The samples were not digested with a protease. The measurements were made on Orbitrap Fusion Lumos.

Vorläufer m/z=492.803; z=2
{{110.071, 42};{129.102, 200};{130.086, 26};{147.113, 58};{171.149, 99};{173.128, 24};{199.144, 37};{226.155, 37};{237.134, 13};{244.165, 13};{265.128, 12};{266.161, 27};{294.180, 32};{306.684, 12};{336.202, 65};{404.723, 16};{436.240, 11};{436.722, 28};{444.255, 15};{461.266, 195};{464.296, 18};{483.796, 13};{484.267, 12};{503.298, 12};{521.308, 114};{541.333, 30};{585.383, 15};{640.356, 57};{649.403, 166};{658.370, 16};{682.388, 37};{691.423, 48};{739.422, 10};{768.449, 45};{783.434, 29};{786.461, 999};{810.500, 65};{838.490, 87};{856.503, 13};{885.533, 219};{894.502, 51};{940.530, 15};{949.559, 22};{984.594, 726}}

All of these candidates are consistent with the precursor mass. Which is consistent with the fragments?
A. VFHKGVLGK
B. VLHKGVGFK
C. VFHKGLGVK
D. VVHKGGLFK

Answer: D
Matched ions (b and y): 3 for A, 5 for B, 4 for C and 11 for D.

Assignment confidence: very high
Peak labels: {"110.071": "H immonium", "129.102": "y1-H2O", "130.086": "y1-NH3", "147.113": "y1", "171.149": "a2", "199.144": "b2", "237.134": "internal VH", "266.161": "internal HK", "294.180": "y2", "336.202": "b3", "464.296": "b4", "483.796": "parent-H2O(2+)", "521.308": "y5", "649.403": "y6", "691.423": "b7", "786.461": "y7", "810.500": "a8", "838.490": "b8", "885.533": "y8", "984.594": "parent"}